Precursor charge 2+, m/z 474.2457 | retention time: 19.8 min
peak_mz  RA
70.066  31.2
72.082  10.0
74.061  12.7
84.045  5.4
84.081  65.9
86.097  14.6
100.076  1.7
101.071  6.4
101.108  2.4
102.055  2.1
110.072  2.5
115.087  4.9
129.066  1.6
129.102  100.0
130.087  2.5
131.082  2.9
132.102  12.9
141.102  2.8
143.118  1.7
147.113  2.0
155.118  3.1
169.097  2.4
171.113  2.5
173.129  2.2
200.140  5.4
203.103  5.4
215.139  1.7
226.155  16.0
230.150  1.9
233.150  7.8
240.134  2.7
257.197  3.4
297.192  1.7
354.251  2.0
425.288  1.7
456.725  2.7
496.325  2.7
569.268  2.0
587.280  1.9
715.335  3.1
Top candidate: KEGQGSQTL
Conf.: fairly high
Modified residues: none
Calculated mass: 946.4720 Da
Bonds covered: 3 of 8
Source protein: Proton-coupled zinc antiporter SLC30A9, mitochondrial (SLC30A9, Q6PML9)
Residues: 73-81
Observed mass: 946.477 Da
What each peak is: 84.081: Imm-K-NH3, 86.097: Imm-L/I, 132.102: y1, 74.061: Imm-T, 233.150: y2, 101.071: Imm-Q, 84.045: Imm-E-H2O, 715.335: b7, 240.134: b2-H2O, 101.108: a1, 102.055: Imm-E, 569.268: b6-H2O, 587.280: b6, 230.150: a2, 215.139: y2-H2O

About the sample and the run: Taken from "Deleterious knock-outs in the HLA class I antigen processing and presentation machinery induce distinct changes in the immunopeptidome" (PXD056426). Source species: Homo sapiens. Sample conditions: strain: HAP1; material: cultured cells; extract: HLA class I immunopeptides (W6/32 immunoprecipitation). Measurement was carried out with no protease digestion. The measurements used Q Exactive HF as the mass spectrometer and HCD for fragmentation.